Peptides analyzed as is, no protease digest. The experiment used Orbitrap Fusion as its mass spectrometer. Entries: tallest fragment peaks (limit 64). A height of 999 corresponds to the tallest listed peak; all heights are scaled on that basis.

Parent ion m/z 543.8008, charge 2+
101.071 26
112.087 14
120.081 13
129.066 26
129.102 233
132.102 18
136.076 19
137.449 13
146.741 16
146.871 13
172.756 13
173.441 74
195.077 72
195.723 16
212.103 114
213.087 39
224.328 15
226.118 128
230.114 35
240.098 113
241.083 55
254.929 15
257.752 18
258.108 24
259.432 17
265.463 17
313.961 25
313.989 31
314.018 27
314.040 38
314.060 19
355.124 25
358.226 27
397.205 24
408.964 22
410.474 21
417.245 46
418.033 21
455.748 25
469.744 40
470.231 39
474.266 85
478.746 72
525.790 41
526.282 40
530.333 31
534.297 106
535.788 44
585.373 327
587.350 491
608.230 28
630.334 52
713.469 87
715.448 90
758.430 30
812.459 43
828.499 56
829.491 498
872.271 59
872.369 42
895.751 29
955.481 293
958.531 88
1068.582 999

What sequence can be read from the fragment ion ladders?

The precursor has m/z 543.8008 and charge 2+, which gives a neutral mass of 1085.587 Da.

y fragments, read from the C-terminus, starting with one water and one proton (19.018):
y1 132.102: +113.084 = L/I
y3 417.245: +285.143 = a gap that may be E + R, or V + W (this step gives no order)
y4 530.333: +113.088 = L/I
y5 587.350: +57.017 = G
y6 715.448: +128.098 = K
y7 829.491: +114.043 = N
y8 958.531: +129.040 = E
Remaining mass between the last y ion and MH+: 128.06 = Q

The steps fix QENKGL[285.143]L, where a mass stands for residues that they leave open. Any L could be I.

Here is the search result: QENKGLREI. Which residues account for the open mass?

285.143 Da is RE, whose residues add up to 285.144.
Its calculated mass is 1085.583 Da, and the precursor gives 1085.587.

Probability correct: 0.99
Fragment annotation: y1 = 132.102, y3 = 417.245, y4 = 530.333, y5 = 587.350, y6 = 715.448, y6^2 = 358.226, y7 = 829.491, y8 = 958.531, b2 = 258.108, y7-NH3 = 812.459, b2-H2O = 240.098, b2-NH3 = 241.083, b3-NH3 = 355.124, a1 = 101.071, a2 = 230.114, R-NH3 immonium = 112.087